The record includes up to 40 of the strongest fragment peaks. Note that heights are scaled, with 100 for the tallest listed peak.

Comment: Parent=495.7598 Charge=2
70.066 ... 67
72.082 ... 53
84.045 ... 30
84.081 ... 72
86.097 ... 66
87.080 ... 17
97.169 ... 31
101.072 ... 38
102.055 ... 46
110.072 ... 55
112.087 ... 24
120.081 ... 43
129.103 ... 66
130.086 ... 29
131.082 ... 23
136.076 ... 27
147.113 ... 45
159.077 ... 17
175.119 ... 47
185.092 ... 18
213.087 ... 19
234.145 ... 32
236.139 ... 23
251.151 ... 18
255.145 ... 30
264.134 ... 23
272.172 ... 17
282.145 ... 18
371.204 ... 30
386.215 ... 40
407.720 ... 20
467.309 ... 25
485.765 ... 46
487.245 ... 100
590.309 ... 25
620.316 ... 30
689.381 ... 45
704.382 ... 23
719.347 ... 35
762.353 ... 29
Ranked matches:
- RVDNSFPR, 0.90
PTMs: none | Chemical formula: C42H67N15O13 | Monoisotopic mass: 989.5043 Da | Precursor error: +0.8 ppm | Share of listed intensity explained: 33% | Cleavages seen: 3 of 7 | Source protein: GH15225p (Ulp1, Q9VWK5) | Residues: 909-916 | Measured neutral mass: 989.505 Da | Order not fixed by the main ion series: R1-D3, N4-F6
Annotation:
y_1 175.119
y_2 272.172
y_5 620.316
b_3 371.204
b_6 719.347
y_2-NH3 255.145
precursor-NH3(2+) 487.245
imm(P) 70.066
imm(V) 72.082
imm(R-NH3) 112.087
imm(F) 120.081

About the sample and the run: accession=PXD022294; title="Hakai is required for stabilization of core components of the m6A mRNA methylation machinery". Organism: Drosophila melanogaster. The study asks how the E3 ubiquitin ligase Hakai contributes to the m6A mRNA methyltransferase complex in Drosophila S2R+ cells. Proteome analyses compared Hakai-depleted cells with lacZ dsRNA control cells using SILAC forward and reverse label swaps, and label-free proteomes were acquired for control knockdowns. The sample: strain: S2R+; material: cells; genotype: control knockdown (lacZ dsRNA). Digest: trypsin. Instrument: Q Exactive Plus, HCD.